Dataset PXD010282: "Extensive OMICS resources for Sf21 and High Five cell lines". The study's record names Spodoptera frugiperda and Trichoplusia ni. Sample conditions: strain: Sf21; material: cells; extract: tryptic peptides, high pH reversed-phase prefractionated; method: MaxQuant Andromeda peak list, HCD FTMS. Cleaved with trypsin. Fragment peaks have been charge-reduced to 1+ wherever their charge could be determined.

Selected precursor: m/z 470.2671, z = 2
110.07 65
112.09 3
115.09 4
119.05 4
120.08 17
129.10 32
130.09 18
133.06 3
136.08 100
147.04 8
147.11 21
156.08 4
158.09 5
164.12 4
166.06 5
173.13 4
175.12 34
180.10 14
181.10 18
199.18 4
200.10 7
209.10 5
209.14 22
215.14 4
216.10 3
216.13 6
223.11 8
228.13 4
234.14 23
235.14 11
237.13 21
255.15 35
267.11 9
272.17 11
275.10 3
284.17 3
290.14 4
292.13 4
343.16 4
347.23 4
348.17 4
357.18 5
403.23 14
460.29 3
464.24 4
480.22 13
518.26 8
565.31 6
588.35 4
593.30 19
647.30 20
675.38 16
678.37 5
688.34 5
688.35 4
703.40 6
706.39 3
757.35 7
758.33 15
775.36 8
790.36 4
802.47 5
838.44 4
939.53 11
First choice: HVENLLSK [0.99]
Modified residues: none; Chemical formula: C41H70N12O13; Precursor mass error: +1.2 ppm; Intensity explained: 38%; Bond coverage: 6 of 7; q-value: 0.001; Residues whose order the peaks leave open: E3-N4
Annotation:
110.07 65 immonium H
112.09 3 none
115.09 4 none
119.05 4 none
120.08 17 none
129.10 32 y1-H2O+
130.09 18 y1-NH3+
133.06 3 none
136.08 100 none
147.04 8 none
147.11 21 y1+
156.08 4 none
158.09 5 none
164.12 4 none
166.06 5 none
173.13 4 none
175.12 34 none
180.10 14 none
181.10 18 none
199.18 4 none
200.10 7 none
209.10 5 none
209.14 22 a2+
215.14 4 none
216.10 3 none
216.13 6 y2-H2O+
223.11 8 none
228.13 4 none
234.14 23 y2+
235.14 11 none
237.13 21 b2+
255.15 35 none
267.11 9 none
272.17 11 none
275.10 3 none
284.17 3 none
290.14 4 none
292.13 4 none
343.16 4 VEN internal
347.23 4 y3+
348.17 4 b3-H2O+
357.18 5 ENL internal
403.23 14 none
460.29 3 none
464.24 4 none
480.22 13 b4+
518.26 8 none
565.31 6 a5+
588.35 4 none
593.30 19 b5+
647.30 20 none
675.38 16 none
678.37 5 none
688.34 5 none
688.35 4 none
703.40 6 y6+
706.39 3 b6+
757.35 7 none
758.33 15 none
775.36 8 none
790.36 4 none
802.47 5 y7+
838.44 4 none
939.53 11 precursor+